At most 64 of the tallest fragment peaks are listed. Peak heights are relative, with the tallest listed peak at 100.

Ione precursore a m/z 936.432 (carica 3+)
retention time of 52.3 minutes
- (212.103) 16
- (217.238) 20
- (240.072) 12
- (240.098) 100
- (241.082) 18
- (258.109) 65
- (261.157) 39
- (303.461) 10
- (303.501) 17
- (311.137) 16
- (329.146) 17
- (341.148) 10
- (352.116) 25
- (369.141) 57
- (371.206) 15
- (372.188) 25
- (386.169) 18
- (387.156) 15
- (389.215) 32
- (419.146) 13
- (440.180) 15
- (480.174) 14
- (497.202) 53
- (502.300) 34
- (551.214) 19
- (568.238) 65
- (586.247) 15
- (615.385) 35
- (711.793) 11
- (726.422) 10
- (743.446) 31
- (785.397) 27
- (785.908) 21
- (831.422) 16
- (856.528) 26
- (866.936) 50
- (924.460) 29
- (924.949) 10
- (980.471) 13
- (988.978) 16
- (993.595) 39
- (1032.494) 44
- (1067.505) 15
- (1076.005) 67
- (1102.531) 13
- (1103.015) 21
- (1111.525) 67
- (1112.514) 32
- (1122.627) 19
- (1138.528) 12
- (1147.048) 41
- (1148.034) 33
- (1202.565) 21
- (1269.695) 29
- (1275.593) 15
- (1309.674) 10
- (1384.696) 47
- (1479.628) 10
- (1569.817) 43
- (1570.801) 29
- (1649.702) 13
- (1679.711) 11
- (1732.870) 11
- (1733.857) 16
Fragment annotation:
261.157,y2
389.215,y3
502.300,y4
615.385,y5
743.446,y6
856.528,y7
993.595,y8
1122.627,y9
1269.695,y10
1569.817,y13
785.397,y13++
1732.870,y14
866.936,y14++
924.460,y15++
988.978,y16++
1032.494,y17++
1076.005,y18++
1111.525,y19++
1147.048,y20++
1275.593,y22++
258.109,b2
387.156,b3
586.247,b5
371.206,y3-H2O
372.188,y3-NH3
726.422,y6-NH3
980.471,y16-NH3++
1067.505,y18-NH3++
1102.531,y19-H2O++
1103.015,y19-NH3++
1138.528,y20-NH3++
1202.565,y21-NH3++
240.098,b2-H2O
241.082,b2-NH3
369.141,b3-H2O
497.202,b4-H2O
568.238,b5-H2O
311.137,internal EQA-H2O
329.146,internal EQA
386.169,internal QEQ
Proposed peptides:
1. EQEQAASSEDYGQDFEHLQLLQNK	99%
Molecular formula: C119H179N33O46
Calculated monoisotopic mass: 2806.2682 Da
Intensity explained: 75%
Backbone bonds with an ion: 19 of 23
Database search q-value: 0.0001
Protein match: Karst, isoform E (kst, A8JNJ6)
Taxon: Drosophila melanogaster
Order taken from the database: E1-Q2, G12-D14, N23-K24

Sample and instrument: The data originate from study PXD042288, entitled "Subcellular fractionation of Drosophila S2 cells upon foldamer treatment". The sample is from Drosophila melanogaster. Sample conditions: material: cultured cells; medium: Schneider's Drosophila medium; time: 48 h. The peptides come from proteins digested with trypsin. Spectra from Q Exactive HF, fragmentation method HCD.